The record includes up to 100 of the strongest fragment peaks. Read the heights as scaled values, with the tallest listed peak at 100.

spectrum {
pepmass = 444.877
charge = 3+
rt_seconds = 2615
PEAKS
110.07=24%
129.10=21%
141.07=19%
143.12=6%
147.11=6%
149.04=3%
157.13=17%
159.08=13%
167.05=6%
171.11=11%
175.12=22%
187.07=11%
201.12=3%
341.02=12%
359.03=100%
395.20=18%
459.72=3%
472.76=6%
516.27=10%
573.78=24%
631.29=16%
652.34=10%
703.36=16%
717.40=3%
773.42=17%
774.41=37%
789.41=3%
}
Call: ADDLEHYKGER
Confidence: 90%
Not ruled out: GEDLEHYKGER, probability 10%
The fragments do not clearly separate these candidates.
Theoretical neutral mass: 1331.6106 Da | Explained intensity: 34% | Measured neutral mass: 1331.609 Da | Stretches of unproven order: Y7-E10
Ion assignments for the leading candidate: 110.07: imm. H; 573.78: y9^2; 175.12: y1; 395.20: y6^2; 631.29: y10^2; 159.08: a2; 187.07: b2; 652.34: y5; 516.27: y8^2; 459.72: y7^2

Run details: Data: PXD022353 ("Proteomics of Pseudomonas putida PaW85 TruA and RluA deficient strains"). Organism of origin: Pseudomonas putida KT2440. Protein cleavage by trypsin. MS/MS acquired on LTQ Orbitrap XL.